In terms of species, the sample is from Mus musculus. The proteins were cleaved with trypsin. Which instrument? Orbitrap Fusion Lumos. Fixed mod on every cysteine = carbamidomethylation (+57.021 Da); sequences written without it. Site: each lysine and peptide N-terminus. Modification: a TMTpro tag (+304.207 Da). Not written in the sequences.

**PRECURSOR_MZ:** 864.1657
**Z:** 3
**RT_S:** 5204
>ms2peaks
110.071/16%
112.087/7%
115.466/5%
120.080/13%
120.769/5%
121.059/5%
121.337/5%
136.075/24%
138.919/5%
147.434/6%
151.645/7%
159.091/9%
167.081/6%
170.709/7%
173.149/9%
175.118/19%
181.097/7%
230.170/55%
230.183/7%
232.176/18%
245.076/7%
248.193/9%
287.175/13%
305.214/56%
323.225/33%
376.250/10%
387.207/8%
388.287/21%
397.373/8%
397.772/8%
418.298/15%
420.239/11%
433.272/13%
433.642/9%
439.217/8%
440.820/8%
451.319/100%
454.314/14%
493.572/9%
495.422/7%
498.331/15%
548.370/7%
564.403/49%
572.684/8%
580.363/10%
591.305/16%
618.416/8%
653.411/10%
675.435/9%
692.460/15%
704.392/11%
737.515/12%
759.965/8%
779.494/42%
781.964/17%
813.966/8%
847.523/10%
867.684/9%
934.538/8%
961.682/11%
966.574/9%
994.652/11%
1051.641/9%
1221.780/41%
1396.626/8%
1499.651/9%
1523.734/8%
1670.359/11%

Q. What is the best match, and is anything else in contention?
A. KGISLNM(ox)EQWSQLK
Confidence in the match: secure

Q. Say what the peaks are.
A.
159.091: Imm-W
305.214: whole tag
397.772: b2++
451.319: y1
454.314: b3++
564.403: y2
675.435: y3-NH3
692.460: y3
737.515: b1
779.494: y4
994.652: b4
1221.780: b6

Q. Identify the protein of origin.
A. Activated RNA polymerase II transcriptional coactivator p15 (Sub1, P11031), residues 101 to 114.

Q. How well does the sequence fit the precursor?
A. The calculated m/z equals 864.1663; accordingly, the error equals -0.7 ppm.